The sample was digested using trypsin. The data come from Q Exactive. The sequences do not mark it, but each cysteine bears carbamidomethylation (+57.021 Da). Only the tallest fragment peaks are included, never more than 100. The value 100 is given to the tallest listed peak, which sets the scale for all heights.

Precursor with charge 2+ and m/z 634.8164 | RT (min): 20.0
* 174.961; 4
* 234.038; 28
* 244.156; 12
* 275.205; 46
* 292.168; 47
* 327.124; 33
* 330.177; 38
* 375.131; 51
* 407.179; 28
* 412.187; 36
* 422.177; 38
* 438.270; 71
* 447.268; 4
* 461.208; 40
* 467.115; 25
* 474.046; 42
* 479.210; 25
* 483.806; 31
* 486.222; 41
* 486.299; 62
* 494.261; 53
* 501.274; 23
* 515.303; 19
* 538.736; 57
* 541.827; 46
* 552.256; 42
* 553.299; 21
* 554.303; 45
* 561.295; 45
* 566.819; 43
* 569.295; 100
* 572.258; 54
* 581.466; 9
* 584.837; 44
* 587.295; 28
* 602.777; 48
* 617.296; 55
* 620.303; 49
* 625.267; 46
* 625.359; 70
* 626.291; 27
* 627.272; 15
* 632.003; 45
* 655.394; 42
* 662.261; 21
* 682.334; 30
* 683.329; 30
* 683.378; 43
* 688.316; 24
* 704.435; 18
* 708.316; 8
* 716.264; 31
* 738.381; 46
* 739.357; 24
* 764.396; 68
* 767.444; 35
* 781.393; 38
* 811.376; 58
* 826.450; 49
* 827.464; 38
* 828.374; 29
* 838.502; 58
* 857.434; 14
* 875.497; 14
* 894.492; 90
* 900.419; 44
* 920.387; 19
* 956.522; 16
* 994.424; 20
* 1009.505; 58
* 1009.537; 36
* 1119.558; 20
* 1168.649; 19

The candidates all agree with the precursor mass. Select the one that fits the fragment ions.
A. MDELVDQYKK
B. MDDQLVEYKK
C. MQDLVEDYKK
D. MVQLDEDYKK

C. Ion matches (b and y): 4 for A, 4 for B, 10 for C and 7 for D.

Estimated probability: 99%
Peak labels: 275.205 = y(2), 375.131 = b(3), 438.270 = y(3), 553.299 = y(4), 569.295 = y(9)^2+, 587.295 = b(5), 626.291 = parent-17^2+, 682.334 = y(5), 764.396 = y(6)-17, 894.492 = y(7), 994.424 = b(8), 1009.505 = y(8), 1119.558 = y(9)-18